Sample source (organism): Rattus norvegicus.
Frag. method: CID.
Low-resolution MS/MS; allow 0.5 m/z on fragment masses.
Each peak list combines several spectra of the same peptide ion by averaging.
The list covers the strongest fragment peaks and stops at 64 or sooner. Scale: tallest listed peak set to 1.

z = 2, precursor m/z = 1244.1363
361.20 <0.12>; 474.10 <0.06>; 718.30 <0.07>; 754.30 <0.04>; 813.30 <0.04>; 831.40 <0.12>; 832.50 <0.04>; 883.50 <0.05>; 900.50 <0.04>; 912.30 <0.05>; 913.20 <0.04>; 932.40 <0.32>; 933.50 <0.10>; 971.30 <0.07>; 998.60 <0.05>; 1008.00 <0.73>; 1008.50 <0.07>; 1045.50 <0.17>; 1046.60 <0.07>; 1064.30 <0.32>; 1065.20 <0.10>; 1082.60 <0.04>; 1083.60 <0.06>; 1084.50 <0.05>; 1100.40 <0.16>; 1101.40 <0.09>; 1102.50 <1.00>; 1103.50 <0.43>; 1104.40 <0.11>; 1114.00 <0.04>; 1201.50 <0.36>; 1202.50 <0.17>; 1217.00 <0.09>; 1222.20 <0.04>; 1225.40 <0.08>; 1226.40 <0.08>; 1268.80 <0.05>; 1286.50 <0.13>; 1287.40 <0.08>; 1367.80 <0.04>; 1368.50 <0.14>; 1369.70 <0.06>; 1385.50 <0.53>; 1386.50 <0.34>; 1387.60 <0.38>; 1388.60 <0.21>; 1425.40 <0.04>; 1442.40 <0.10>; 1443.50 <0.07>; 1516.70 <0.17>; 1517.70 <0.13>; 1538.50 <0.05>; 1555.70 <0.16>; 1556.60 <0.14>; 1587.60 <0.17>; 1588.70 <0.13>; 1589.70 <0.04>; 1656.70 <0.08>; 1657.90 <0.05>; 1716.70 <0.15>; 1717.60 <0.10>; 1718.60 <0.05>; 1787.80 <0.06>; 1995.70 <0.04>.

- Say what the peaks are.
  361.20: b3 | 474.10: b4 | 718.30: y6 | 754.30: b7-NH3 | 813.30: y7-H2O | 831.40: y7 | 832.50: y7 M+1 | 900.50: b8 | 932.40: y8 | 933.50: y8 M+1 | 971.30: b9 | 998.60: y18-H2O²⁺ | 1008.00: y18²⁺ | 1045.50: y9 | 1046.60: y9 M+1 | 1064.30: y19²⁺ | 1100.40: b10 | 1101.40: b10 M+1 | 1102.50: y10 | 1103.50: y10 M+1 | 1114.00: y20²⁺ | 1201.50: y11 | 1202.50: y11 M+1 | 1286.50: b11 | 1287.40: b11 M+1 | 1368.50: b12-NH3 | 1385.50: b12 | 1386.50: b12 M+1 | 1387.60: y12 | 1388.60: y12 M+1 | 1516.70: y13 | 1517.70: y13 M+1 | 1555.70: b14 | 1556.60: b14 M+1 | 1587.60: y14 | 1588.70: y14 M+1 | 1656.70: b15 | 1716.70: y15 | 1717.60: y15 M+1 | 1787.80: y16

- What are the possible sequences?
  - NFVIPEAEAEWVGLTLEEALEK (prob. 99%)

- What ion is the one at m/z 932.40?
  m/z 932.40 is identified as y8, representing the last 8 residues (TLEEALEK), charge 1+.